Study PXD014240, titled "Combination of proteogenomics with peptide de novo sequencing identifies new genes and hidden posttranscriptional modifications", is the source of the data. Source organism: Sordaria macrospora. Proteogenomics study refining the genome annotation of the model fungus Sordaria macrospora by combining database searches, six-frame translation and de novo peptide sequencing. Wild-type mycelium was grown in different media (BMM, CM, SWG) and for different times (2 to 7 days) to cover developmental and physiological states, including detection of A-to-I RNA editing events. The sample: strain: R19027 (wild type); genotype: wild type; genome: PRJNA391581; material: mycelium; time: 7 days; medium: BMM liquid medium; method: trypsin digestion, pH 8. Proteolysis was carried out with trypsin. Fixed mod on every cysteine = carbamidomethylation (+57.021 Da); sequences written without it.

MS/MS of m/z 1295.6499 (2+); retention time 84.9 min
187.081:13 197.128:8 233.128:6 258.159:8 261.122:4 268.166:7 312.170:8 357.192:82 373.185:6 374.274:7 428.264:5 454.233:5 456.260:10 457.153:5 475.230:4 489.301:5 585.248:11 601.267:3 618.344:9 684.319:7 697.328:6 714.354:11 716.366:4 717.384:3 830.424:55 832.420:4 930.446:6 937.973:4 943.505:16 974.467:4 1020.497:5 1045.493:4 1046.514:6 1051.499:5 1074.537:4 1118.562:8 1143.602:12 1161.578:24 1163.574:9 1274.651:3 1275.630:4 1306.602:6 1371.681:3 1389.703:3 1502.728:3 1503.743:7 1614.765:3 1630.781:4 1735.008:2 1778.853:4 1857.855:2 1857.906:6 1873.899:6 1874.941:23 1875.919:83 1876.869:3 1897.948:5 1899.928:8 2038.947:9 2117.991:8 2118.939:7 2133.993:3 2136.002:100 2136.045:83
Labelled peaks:
y3 +KVK: 374.274
y4 +D: 489.301
y5 +E: 618.344
y7 +PD: 830.424
y8 +L: 943.505
y9 +M: 1074.537
y10 +S: 1161.578
y11 +I: 1274.651
y13 +NN: 1502.728
y14 +Q: 1630.781
y16 +PF: 1874.941
y16(2+): 937.973
b3 +GLW: 357.192
b4 +V: 456.260
b6 +PY: 716.366
b16: 1857.906
y12-NH3: 1371.681
y18-NH3: 2117.991
a4: 428.264
internal-PFQ: 373.185
internal-PDED: 457.153
internal-PDEDK: 585.248
internal-PFQNN: 601.267
internal-PDEDKV: 684.319
internal-PFQNNI: 714.354
Best hit: GLWVPYPFQNNISMLPDEDKVK (very high, 99%)
Modifications: none; Elemental formula: C120H180N28O34S; Theoretical neutral mass: 2589.2937 Da; Precursor error: -3.3 ppm; Explained intensity: 40%; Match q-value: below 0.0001; Measured neutral mass: 2589.285 Da; Order taken from the database: G1-W3, P5-Y6, P7-F8, K20-K22